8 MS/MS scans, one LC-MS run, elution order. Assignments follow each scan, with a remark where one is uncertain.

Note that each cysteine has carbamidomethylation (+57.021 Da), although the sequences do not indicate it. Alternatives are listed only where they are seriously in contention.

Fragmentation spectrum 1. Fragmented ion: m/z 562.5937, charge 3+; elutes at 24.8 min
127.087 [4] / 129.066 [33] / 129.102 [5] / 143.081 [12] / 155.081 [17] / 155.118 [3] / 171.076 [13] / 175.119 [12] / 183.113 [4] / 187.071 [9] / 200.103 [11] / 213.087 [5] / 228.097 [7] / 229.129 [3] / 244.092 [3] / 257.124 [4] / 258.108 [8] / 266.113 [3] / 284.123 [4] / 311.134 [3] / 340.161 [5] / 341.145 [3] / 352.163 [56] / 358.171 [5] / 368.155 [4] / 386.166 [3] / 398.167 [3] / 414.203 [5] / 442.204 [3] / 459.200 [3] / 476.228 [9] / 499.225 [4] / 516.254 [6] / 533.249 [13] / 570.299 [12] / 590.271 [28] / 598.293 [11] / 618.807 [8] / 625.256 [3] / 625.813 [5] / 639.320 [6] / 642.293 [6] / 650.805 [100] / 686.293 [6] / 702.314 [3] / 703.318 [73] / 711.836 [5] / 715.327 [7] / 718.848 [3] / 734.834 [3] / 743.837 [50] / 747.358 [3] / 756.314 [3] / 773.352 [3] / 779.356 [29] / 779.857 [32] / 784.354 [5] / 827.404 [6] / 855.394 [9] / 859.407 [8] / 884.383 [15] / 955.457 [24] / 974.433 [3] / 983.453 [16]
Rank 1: GAAGEP(ox)GRDGVP(ox)GGP(ox)GMR (confidence 65%); else GAAGEP(ox)GRDGVP(ox)GGPGM(ox)R (confidence 5%)
These differ only in where the modification sits.
Identified fragments under the best match: 129.066 -> b2, 143.081 -> AA internal, 171.076 -> P(ox)G internal, 175.119 -> y1, 187.071 -> GE internal, 200.103 -> b3, 228.097 -> P(ox)GG internal, 229.129 -> a4, 257.124 -> b4, 258.108 -> AGE internal, 341.145 -> P(ox)GGP(ox) internal, 352.163 -> y7^2+, 358.171 -> a5, 368.155 -> b5-H2O, 386.166 -> b5, 398.167 -> P(ox)GGP(ox)G internal, 442.204 -> P(ox)GRD internal, 459.200 -> y4-NH3, 476.228 -> y4, 499.225 -> P(ox)GRDG internal, 533.249 -> y5, 590.271 -> y6, 598.293 -> P(ox)GRDGV internal, 642.293 -> y13-NH3^2+, 650.805 -> y13^2+, 686.293 -> y7-NH3, 703.318 -> y7, 715.327 -> y14^2+, 734.834 -> y15-H2O^2+, 743.837 -> y15^2+, 779.356 -> y16^2+, 779.857 -> y16^2+ M+1, 859.407 -> y9, 884.383 -> b10, 955.457 -> a11, 974.433 -> y10, 983.453 -> b11

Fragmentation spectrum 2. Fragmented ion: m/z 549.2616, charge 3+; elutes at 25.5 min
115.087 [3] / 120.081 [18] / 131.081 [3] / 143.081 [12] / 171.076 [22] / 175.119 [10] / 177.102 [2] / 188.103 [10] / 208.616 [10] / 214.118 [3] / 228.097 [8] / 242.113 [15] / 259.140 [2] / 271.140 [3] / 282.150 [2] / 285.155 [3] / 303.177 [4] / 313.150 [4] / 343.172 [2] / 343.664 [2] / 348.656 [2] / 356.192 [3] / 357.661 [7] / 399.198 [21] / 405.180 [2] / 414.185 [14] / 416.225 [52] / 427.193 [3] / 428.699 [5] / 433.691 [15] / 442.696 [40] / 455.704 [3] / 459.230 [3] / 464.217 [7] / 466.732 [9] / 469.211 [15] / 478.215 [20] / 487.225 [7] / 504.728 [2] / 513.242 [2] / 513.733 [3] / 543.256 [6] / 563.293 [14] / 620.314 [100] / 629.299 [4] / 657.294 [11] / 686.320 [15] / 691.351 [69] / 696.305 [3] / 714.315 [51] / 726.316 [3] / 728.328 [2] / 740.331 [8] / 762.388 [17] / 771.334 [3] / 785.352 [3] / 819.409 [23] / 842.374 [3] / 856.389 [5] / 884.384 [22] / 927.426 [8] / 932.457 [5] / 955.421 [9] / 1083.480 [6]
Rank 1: GERGSP(ox)GGP(ox)GAAGFP(ox)GAR (confidence 75%)
Identified fragments: 115.087 -> AA-CO internal, 120.081 -> imm F, 143.081 -> AA internal, 171.076 -> P(ox)G internal, 175.119 -> y1, 208.616 -> y4^2+, 228.097 -> P(ox)GG internal, 242.113 -> P(ox)GA internal, 282.150 -> y5^2+, 303.177 -> y3, 313.150 -> P(ox)GAA internal, 343.172 -> b3, 348.656 -> b8-H2O^2+, 357.661 -> b8^2+, 399.198 -> y4-NH3, 405.180 -> b9-H2O^2+, 414.185 -> b9^2+, 416.225 -> y4, 433.691 -> b10-H2O^2+, 442.696 -> b10^2+, 459.230 -> a5, 466.732 -> y10^2+, 469.211 -> b5-H2O, 478.215 -> b11^2+, 487.225 -> b5, 504.728 -> b12-H2O^2+, 513.733 -> b12^2+, 543.256 -> precursor-H2O^3+, 563.293 -> y5, 620.314 -> y6, 629.299 -> a7, 657.294 -> b7, 686.320 -> a8, 691.351 -> y7, 696.305 -> b8-H2O, 714.315 -> b8, 762.388 -> y8, 819.409 -> y9, 856.389 -> a10, 884.384 -> b10, 927.426 -> a11, 932.457 -> y10, 955.421 -> b11, 1083.480 -> b13

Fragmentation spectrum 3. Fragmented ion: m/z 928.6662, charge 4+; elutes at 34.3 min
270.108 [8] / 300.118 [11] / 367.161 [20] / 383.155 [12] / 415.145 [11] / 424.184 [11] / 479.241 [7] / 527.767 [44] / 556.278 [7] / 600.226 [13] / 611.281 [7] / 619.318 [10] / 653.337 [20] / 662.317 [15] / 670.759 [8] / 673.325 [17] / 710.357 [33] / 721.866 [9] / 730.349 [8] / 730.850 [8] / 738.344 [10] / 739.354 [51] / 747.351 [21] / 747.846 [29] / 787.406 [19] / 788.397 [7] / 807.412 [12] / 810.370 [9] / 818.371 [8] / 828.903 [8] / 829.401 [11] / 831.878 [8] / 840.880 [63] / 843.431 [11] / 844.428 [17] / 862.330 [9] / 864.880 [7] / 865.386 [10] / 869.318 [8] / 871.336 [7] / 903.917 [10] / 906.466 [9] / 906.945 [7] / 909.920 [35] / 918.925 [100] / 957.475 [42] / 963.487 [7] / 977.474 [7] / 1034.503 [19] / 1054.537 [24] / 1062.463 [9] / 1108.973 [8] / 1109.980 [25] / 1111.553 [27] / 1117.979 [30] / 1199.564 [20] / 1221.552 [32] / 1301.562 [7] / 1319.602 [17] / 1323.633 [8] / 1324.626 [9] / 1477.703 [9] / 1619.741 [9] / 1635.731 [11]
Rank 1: VGDRGPAGPP(ox)GGP(ox)GDKGDP(ox)GEDGQP(ox)GPDGPP(ox)GPAGTTGQR (confidence 40%)
Identified fragments: 270.108 -> GPD internal, 300.118 -> P(ox)GE internal, 367.161 -> PDGP internal, 383.155 -> P(ox)GPD internal, 415.145 -> DP(ox)GE internal, 479.241 -> y10^2+, 527.767 -> y11^2+, 556.278 -> y12^2+, 600.226 -> P(ox)GEDGQ internal, 619.318 -> y6, 653.337 -> b7, 662.317 -> y14^2+, 673.325 -> y7-NH3, 710.357 -> b8, 738.344 -> y16-H2O^2+, 747.351 -> y16^2+, 747.846 -> y16^2+ M+1, 787.406 -> y8, 807.412 -> b9, 810.370 -> b18^2+, 844.428 -> y9, 957.475 -> y10, 977.474 -> b11, 1034.503 -> b12, 1054.537 -> y11, 1109.980 -> b24^2+, 1111.553 -> y12, 1319.602 -> b15, 1323.633 -> y14, 1324.626 -> y14 M+1, 1619.741 -> b18

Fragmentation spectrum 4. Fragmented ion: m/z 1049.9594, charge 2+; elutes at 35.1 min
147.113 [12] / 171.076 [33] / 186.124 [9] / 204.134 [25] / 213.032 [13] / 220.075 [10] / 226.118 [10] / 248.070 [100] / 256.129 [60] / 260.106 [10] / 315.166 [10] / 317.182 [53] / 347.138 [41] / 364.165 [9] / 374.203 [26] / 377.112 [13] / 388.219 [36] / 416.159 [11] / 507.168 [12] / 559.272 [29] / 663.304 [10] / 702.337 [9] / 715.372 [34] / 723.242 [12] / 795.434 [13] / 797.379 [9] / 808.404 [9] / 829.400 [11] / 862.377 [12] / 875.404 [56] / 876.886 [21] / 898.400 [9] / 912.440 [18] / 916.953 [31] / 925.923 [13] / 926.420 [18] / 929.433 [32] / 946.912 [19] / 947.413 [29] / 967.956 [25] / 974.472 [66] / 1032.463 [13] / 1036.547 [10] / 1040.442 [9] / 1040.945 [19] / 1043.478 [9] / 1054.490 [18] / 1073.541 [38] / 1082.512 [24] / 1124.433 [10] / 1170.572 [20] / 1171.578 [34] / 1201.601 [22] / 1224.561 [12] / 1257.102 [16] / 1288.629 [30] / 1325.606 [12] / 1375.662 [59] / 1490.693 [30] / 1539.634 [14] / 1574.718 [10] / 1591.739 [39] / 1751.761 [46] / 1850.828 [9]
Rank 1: SCVCTN(deam)SSQVVCRPEEGK selected as M+1 (confidence 90%)
Backbone bonds with an ion: 14 of 17 | Stretches of unproven order: S1-C2, P14-E16
Identified fragments: 147.113 -> y1, 186.124 -> y2-H2O, 204.134 -> y2, 220.075 -> a2, 248.070 -> b2, 260.106 -> CV internal, 315.166 -> y3-H2O, 347.138 -> b3, 377.112 -> CTN(deam) internal, 507.168 -> b4, 559.272 -> y5, 715.372 -> y6, 723.242 -> b6, 875.404 -> y7, 925.923 -> y16^2+, 926.420 -> y16^2+ M+1, 974.472 -> y8, 1040.442 -> precursor-H2O^2+, 1040.945 -> precursor-NH3^2+, 1073.541 -> y9, 1124.433 -> b10, 1201.601 -> y10, 1288.629 -> y11, 1375.662 -> y12, 1490.693 -> y13, 1539.634 -> b13, 1574.718 -> y14-NH3, 1591.739 -> y14, 1751.761 -> y15, 1850.828 -> y16

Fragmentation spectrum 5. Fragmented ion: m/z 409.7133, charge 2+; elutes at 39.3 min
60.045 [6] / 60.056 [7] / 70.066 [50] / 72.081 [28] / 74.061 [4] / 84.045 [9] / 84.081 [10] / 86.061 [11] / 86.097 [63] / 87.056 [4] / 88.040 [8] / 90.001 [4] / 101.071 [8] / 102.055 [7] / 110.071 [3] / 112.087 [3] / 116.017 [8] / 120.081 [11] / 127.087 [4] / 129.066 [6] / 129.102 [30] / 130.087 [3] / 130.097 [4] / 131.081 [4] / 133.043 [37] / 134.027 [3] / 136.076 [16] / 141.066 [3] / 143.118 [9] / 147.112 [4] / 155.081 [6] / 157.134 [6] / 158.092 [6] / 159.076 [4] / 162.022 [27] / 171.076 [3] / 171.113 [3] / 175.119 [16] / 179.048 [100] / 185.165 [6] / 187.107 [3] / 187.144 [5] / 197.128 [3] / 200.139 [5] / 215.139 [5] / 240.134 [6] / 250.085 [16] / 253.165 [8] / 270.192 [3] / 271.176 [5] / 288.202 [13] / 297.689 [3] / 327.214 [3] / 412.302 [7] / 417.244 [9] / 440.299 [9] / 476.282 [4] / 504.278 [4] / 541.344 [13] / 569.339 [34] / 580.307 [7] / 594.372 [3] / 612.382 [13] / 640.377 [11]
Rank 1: LRGLEAC (confidence 95%)
Backbone bonds with an ion: 5 of 6 | Stretches of unproven order: L1-R2
Identified fragments: 84.045 -> imm E-H2O, 86.097 -> imm L/I, 102.055 -> imm E, 112.087 -> imm R-NH3, 133.043 -> imm C(cam), 179.048 -> y1, 250.085 -> y2, 253.165 -> b2-NH3, 270.192 -> b2, 327.214 -> b3, 412.302 -> a4, 440.299 -> b4, 541.344 -> a5, 569.339 -> b5, 612.382 -> a6, 640.377 -> b6

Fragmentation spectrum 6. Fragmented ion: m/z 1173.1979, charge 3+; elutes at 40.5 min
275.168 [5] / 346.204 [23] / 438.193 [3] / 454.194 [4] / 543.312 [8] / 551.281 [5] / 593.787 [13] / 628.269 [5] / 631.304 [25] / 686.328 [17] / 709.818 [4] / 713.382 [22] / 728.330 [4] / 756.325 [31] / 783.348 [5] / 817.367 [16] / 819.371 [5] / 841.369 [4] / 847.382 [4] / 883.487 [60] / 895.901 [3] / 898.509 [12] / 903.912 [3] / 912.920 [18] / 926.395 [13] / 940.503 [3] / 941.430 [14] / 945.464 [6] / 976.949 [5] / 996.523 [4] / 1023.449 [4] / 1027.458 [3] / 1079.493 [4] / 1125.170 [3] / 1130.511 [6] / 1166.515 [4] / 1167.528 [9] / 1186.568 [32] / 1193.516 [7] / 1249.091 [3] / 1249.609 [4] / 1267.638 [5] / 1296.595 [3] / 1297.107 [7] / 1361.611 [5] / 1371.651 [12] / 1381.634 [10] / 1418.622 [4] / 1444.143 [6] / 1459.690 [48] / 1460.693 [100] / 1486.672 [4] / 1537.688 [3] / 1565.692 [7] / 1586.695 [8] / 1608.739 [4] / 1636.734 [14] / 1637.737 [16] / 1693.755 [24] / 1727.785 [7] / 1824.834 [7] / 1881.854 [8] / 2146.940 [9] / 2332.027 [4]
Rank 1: GAP(ox)GDRGEP(ox)GPP(ox)GPAGFAGPP(ox)GADGQP(ox)GAKGEP(ox)GDAGAK (confidence 35%)
Identified fragments: 275.168 -> y3, 346.204 -> y4, 454.194 -> PP(ox)GAD internal, 593.787 -> y13^2+, 628.269 -> P(ox)GDRGE internal, 631.304 -> y7, 686.328 -> y15^2+, 709.818 -> b16^2+, 728.330 -> a8, 756.325 -> b8, 783.348 -> b17^2+, 817.367 -> y9, 847.382 -> b19^2+, 895.901 -> b20^2+, 903.912 -> y20-H2O^2+, 912.920 -> y20^2+, 926.395 -> b10, 941.430 -> y21^2+, 945.464 -> y10, 976.949 -> y22^2+, 1023.449 -> b11, 1130.511 -> y37^3+, 1166.515 -> b26^2+, 1167.528 -> precursor-NH3^3+, 1186.568 -> y13, 1193.516 -> b13, 1296.595 -> y29^2+, 1297.107 -> y29^2+ M+1, 1361.611 -> b15, 1371.651 -> y15, 1381.634 -> y31^2+, 1418.622 -> b16, 1444.143 -> b32^2+, 1486.672 -> y16, 1565.692 -> b17, 1586.695 -> b35^2+, 1608.739 -> a18, 1636.734 -> b18, 1637.737 -> b18 M+1, 1693.755 -> b19, 1727.785 -> y19, 1824.834 -> y20, 1881.854 -> y21, 2146.940 -> b24, 2332.027 -> b26

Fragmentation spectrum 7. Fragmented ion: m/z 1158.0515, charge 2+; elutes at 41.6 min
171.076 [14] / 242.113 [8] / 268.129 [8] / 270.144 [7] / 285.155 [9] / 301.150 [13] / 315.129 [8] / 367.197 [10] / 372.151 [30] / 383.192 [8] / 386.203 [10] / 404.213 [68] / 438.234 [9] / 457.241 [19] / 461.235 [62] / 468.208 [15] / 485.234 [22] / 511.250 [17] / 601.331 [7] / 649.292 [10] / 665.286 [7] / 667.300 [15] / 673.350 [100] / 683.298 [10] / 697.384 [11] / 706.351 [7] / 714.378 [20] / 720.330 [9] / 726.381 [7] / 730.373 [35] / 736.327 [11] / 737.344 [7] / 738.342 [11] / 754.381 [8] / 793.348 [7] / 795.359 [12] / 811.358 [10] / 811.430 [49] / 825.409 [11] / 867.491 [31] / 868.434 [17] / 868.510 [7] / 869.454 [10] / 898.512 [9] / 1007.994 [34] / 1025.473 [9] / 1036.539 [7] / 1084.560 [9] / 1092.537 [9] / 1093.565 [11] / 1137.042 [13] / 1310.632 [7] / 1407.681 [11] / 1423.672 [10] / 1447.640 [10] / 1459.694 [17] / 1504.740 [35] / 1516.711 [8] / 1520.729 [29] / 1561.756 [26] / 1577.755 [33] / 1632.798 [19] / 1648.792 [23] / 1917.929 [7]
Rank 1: GEGGPP(ox)GVAGP(ox)P(ox)GGSGPAGPP(ox)GP(ox)QGVK (confidence 35%)
Identified fragments: 242.113 -> AGP(ox) internal, 268.129 -> GPP(ox) internal, 270.144 -> P(ox)GV internal, 285.155 -> QGV internal, 315.129 -> P(ox)GGS internal, 367.197 -> PP(ox)GV internal, 372.151 -> P(ox)GGSG internal, 438.234 -> PP(ox)GVA internal, 511.250 -> P(ox)GVAGP(ox) internal, 601.331 -> y6, 649.292 -> b8-H2O, 667.300 -> b8, 714.378 -> y7, 720.330 -> b9-H2O, 738.342 -> b9, 795.359 -> b10, 811.430 -> y8, 1007.994 -> y23^2+, 1036.539 -> y11, 1093.565 -> y12, 1407.681 -> y16, 1447.640 -> b18, 1520.729 -> y17, 1577.755 -> y18, 1648.792 -> y19, 1917.929 -> y22

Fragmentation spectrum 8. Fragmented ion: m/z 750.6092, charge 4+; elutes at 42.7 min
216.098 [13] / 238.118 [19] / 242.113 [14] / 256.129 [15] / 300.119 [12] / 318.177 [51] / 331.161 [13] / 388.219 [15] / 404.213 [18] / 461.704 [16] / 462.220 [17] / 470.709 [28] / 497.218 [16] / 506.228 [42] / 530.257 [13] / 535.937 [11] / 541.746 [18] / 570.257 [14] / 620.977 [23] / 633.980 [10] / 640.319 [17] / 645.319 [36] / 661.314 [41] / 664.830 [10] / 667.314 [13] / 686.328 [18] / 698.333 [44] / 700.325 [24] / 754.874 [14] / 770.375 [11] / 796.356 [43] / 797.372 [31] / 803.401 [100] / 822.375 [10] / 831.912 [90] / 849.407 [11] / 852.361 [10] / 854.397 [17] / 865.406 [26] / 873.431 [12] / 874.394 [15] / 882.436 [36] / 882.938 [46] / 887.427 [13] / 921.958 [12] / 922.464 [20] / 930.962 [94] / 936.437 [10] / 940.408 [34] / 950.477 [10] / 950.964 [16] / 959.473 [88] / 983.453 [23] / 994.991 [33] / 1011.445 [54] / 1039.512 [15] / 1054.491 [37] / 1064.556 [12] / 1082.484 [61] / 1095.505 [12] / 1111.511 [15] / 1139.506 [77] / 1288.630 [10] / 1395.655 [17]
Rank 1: GERGPP(ox)GESGAAGPTGPIGSRGPSGPP(ox)GPDGNK (confidence 70%)
Identified fragments: 216.098 -> SGA internal, 238.118 -> GPT-H2O internal, 242.113 -> GPS internal, 256.129 -> GPT internal, 300.119 -> P(ox)GE internal, 318.177 -> y3, 461.704 -> b10-H2O^2+, 470.709 -> b10^2+, 497.218 -> b11-H2O^2+, 506.228 -> b11^2+, 530.257 -> y5, 535.937 -> y17^3+, 541.746 -> b12^2+, 570.257 -> b13^2+, 620.977 -> y20^3+, 661.314 -> y14-NH3^2+, 667.314 -> b7, 698.333 -> y15^2+, 700.325 -> y7, 754.874 -> y16^2+, 796.356 -> b8, 797.372 -> y8, 803.401 -> y17^2+, 831.912 -> y18^2+, 854.397 -> y9, 873.431 -> y19-H2O^2+, 882.436 -> y19^2+, 882.938 -> y19^2+ M+1, 921.958 -> y20-H2O^2+, 922.464 -> y20-H2O^2+ M+1, 930.962 -> y20^2+, 940.408 -> b10, 950.964 -> y21-NH3^2+, 959.473 -> y21^2+, 983.453 -> a11, 994.991 -> y22^2+, 1011.445 -> b11, 1054.491 -> a12, 1082.484 -> b12, 1095.505 -> y12, 1111.511 -> a13, 1139.506 -> b13, 1395.655 -> y15

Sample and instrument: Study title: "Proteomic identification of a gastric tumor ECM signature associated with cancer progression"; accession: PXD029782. Sample: Homo sapiens. The study characterizes the extracellular matrix proteome of human gastric mucosa to find ECM remodeling linked to gastric cancer. Tissue from nine gastric adenocarcinoma patients (tumor, normal mucosa about 1 cm away and normal mucosa about 5 cm away) was decellularized and analysed by label-free quantitative proteomics. Sample conditions: material: normal distant gastric mucosa ECM (decellularized); clinical group: gastric adenocarcinoma patient. enzyme=trypsin. Acquisition: HCD on Q Exactive.